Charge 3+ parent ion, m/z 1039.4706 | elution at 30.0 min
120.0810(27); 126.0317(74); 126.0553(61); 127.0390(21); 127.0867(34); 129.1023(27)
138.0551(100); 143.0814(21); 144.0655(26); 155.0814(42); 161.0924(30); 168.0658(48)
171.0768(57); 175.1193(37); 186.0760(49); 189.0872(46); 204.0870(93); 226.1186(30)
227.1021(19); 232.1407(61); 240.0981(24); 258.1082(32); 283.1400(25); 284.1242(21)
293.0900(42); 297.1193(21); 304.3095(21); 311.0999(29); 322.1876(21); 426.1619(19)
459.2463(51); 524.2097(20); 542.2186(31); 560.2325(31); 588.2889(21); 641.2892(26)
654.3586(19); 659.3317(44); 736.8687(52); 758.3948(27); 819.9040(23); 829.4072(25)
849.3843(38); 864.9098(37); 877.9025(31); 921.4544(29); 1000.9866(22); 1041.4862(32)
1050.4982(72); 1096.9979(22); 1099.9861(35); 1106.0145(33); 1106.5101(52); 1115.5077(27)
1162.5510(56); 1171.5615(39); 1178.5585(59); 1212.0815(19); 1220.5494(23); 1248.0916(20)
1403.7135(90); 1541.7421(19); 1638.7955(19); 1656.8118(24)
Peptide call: TSSSGSAVIEGQEEPSS(ph)PKQEYVAEHFR, 95%
Modified residues: phosphorylation on S17
Calculated monoisotopic mass: 3115.3772 Da
Bond coverage: 13 of 27
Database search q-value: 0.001
Ions assigned: y11 = 1403.7135, y8 = 1050.4982, y9 = 1178.5585, b2-H2O = 171.0768, y12-H3PO4++ = 736.8687, y3 = 459.2463, b2 = 189.0872, y5 = 659.3317, y20-H3PO4++ = 1171.5615, y1 = 175.1193, b3-H2O = 258.1082, b7-H2O = 560.2325, y14++ = 877.9025, a2 = 161.0924, y7 = 921.4544, imm F = 120.0810, y6 = 758.3948, y14-H3PO4 = 1656.8118, y20++ = 1220.5494, y2 = 322.1876, y4 = 588.2889

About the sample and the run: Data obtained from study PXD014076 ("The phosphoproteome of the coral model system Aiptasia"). Sample: Exaiptasia diaphana. Enzyme: trypsin. Which fragmentation method? HCD.